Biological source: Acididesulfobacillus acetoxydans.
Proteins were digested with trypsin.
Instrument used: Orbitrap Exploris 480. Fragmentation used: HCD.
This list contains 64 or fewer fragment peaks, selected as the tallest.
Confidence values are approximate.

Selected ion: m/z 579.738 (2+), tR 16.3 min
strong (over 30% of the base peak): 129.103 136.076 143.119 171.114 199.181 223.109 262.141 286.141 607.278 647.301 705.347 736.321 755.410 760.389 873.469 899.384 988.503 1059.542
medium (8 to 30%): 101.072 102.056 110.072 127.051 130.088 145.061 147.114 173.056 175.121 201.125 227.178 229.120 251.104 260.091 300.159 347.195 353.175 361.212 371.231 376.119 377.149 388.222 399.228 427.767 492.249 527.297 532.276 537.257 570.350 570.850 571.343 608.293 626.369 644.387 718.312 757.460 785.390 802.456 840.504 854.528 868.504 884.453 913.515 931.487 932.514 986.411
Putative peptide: GDSYEDMVDK
Estimated probability: 0.99
Modified residues: none | Monoisotopic mass: 1157.4547 Da | Intensity explained: 30% | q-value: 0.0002 | Protein: Protein-export membrane protein SecF (secF, A0A8S0WG93) | Residues: 301-310 | Precursor neutral mass: 1157.461 Da | Order taken from the database: G1-D2
Assignments:
m/z 147.114: y1
m/z 262.141: y2
m/z 361.212: y3
m/z 492.249: y4
m/z 607.278: y5
m/z 736.321: y6
m/z 899.384: y7
m/z 986.411: y8
m/z 173.056: b2
m/z 260.091: b3
m/z 129.103: y1-H2O
m/z 130.088: y1-NH3
m/z 718.312: y6-H2O
m/z 145.061: a2
m/z 376.119: int EDM
m/z 102.056: E immonium
m/z 136.076: Y immonium
Likely co-fragmented peptide: VADLIDANAEK/2 at m/z 579.81, with b2 171.114, b3 286.141, y3 347.195, b4 399.228, y5 532.276, y6 647.301, y7 760.389, y8 873.469, y9 988.503, y10 1059.542